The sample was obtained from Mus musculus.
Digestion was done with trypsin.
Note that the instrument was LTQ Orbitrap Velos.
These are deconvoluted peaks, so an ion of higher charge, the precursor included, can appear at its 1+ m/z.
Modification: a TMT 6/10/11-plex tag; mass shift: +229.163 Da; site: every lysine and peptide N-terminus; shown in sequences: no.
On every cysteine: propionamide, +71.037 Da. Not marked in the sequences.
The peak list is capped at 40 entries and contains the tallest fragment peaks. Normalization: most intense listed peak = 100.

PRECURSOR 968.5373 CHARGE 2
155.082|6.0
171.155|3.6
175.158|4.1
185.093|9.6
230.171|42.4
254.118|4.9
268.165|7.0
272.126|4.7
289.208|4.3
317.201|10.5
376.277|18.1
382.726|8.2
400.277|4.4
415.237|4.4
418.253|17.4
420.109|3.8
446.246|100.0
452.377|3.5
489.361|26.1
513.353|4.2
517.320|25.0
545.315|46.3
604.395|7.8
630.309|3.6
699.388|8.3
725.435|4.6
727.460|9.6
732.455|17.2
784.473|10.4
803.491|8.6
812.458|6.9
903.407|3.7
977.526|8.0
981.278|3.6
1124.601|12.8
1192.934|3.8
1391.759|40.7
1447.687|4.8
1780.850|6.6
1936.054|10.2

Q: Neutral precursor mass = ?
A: Using (m/z − 1.00728) × 2, the mass is 1935.060 Da.

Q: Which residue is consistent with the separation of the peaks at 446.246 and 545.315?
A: Spacing 99.069 -> valine (V), residue mass 99.068.

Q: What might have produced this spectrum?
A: SEVPGIFCAGADLK - 0.99

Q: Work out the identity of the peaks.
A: 155.08 [int. PG] | 230.17 [whole tag] | 268.17 [int. PGI] | 289.21 [a1] | 317.20 [b1] | 376.28 [y1] | 415.24 [int. PGIF] | 418.25 [a2] | 446.25 [b2] | 489.36 [y2] | 517.32 [a3] | 545.32 [b3] | 604.40 [y3] | 699.39 [b5] | 732.46 [y5] | 784.47 [a6] | 803.49 [y6] | 812.46 [b6] | 977.53 [y7] | 1124.60 [y8] | 1391.76 [y11] | 1447.69 [b12] | 1936.05 [precursor]

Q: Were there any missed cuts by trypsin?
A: No missed sites.

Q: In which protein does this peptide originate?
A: Methylglutaconyl-CoA hydratase, mitochondrial (Auh, Q9JLZ3), residues 106 to 119.

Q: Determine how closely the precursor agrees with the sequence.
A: The calculated m/z is 968.5343, so the error is +3.1 ppm.

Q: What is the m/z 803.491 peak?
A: The ion at m/z 803.491 is y6, corresponding to the last 6 residues (AGADLK), charge 1+.